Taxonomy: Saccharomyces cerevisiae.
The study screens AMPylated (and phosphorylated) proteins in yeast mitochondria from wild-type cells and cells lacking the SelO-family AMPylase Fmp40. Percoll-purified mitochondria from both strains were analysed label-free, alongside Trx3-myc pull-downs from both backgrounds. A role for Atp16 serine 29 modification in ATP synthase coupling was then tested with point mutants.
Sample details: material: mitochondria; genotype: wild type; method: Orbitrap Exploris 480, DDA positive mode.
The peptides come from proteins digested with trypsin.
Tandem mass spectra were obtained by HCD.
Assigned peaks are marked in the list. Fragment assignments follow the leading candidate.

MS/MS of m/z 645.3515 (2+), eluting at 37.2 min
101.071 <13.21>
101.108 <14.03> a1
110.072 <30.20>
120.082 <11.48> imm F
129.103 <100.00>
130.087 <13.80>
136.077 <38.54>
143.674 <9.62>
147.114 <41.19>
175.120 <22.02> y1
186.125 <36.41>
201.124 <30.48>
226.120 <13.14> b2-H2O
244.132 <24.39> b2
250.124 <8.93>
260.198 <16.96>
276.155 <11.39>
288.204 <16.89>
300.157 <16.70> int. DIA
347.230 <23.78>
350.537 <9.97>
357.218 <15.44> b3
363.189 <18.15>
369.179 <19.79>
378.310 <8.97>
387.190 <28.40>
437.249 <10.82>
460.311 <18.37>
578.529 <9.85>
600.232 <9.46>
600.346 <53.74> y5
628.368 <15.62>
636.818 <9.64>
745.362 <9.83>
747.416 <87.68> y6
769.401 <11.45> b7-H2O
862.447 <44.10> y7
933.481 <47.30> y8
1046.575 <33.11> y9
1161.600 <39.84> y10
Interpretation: KDIADFPTLNR
Est. probability: 99%
Modified residues: none; Calculated mass: 1288.6776 Da; Error: +8.4 ppm; Matched intensity: 44%; Cleavages seen: 7 of 10; Protein match: Mitochondrial inner membrane i-AAA protease supercomplex subunit MGR1 (MGR1, P25573); Residues: 114-124; Precursor neutral mass: 1288.688 Da; Residues whose order the peaks leave open: P7-N10